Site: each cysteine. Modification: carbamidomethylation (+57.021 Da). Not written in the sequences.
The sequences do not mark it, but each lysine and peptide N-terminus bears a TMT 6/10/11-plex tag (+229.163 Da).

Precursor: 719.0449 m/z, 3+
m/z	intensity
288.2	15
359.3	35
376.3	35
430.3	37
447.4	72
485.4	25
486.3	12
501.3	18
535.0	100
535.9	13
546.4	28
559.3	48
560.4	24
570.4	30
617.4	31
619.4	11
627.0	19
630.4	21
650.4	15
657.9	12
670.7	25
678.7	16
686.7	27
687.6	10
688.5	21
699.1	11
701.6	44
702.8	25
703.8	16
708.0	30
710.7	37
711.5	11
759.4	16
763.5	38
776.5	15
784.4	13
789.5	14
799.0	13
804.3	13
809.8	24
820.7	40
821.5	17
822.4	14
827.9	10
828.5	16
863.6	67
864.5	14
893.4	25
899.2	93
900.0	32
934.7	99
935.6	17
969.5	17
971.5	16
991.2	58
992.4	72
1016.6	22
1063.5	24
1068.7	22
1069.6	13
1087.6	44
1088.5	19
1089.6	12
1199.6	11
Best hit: SLEPQGQVAEQEEAAALR
Conf.: 99%
Modifications: only the fixed ones
Calculated monoisotopic mass: 2154.1120 Da
Share of listed intensity explained: 46%
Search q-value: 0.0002
Source protein: Protein mono-ADP-ribosyltransferase PARP10 (PARP10, Q53GL7)
Species: Homo sapiens
Residues the ladder does not order: S1-E3, P4-Q5, E10-Q11
Fragment matches:
* 288.2 = y2
* 359.3 = y3
* 430.3 = y4 or b2
* 501.3 = y5
* 559.3 = b3
* 560.4 = b3 isotope
* 570.4 = b9++
* 630.4 = y6
* 657.9 = y12++
* 686.7 = y13++
* 699.1 = b11++
* 759.4 = y7
* 763.5 = b12++
* 784.4 = b5
* 799.0 = y15++
* 827.9 = b13++
* 863.6 = y16++ or b14++
* 899.2 = b15++
* 934.7 = b16++
* 969.5 = b7
* 991.2 = b17++
* 1016.6 = y9
* 1068.7 = b8
* 1069.6 = b8 isotope
* 1087.6 = y10
* 1088.5 = y10 isotope

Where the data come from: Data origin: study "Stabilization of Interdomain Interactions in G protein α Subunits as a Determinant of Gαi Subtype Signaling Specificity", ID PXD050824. The analysed material came from Homo sapiens. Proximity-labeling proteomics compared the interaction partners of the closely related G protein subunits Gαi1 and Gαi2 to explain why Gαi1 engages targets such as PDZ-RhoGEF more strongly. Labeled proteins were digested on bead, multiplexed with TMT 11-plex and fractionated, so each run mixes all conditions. The protein sample was treated with trypsin for digestion. Data were collected with CID fragmentation on Orbitrap Fusion. Fragment masses are of low resolution, good to about 0.5 m/z.